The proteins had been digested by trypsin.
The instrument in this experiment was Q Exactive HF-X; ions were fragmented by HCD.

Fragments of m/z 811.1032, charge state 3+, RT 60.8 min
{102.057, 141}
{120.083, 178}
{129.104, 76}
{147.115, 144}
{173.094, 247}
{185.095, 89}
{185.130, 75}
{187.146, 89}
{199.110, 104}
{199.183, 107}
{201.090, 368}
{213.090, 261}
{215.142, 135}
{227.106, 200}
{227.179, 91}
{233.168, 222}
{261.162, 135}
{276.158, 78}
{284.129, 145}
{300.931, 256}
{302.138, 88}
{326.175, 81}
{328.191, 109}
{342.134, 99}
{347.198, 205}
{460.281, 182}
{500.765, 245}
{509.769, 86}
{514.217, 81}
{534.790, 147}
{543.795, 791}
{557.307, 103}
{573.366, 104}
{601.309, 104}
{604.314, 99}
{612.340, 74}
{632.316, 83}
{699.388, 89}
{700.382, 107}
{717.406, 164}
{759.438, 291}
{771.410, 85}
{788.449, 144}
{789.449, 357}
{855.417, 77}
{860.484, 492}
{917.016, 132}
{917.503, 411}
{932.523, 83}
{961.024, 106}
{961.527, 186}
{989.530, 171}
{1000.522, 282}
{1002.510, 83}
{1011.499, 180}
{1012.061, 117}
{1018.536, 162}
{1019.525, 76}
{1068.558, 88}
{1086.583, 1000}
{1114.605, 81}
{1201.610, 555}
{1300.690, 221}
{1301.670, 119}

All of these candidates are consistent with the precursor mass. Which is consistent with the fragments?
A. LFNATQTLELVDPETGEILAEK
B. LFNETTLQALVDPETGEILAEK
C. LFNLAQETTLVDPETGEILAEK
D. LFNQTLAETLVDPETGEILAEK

Option D. The b and y ions that match come to 14 for A, 14 for B, 14 for C and 16 for D.

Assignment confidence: 99%
Peak assignments: immonium E 102.057, immonium F 120.083, y1-H2O 129.104, y1 147.115, internal AE-CO 173.094, internal DP-CO 185.095, internal LA 185.130, internal TL-CO 187.146, internal PE-CO 199.110, internal IL-CO 199.183, internal AE 201.090, internal DP 213.090, internal TL 215.142, internal PE 227.106, internal IL 227.179, a2 233.168, b2 261.162, y2 276.158, internal AET-H2O 284.129, internal AET 302.138, internal LVD 328.191, internal DPE 342.134, y3 347.198, y4 460.281, y10-H2O^2+ 534.790, y10^2+ 543.795, y5 573.366, y11^2+ 601.309, b5 604.314, b6-H2O 699.388, b6-NH3 700.382, b6 717.406, y7 759.438, b7-NH3 771.410, b7 788.449, y8 860.484, y9 989.530, b9-H2O 1000.522, b9 1018.536, y10 1086.583, b10-NH3 1114.605, y11 1201.610, y12 1300.690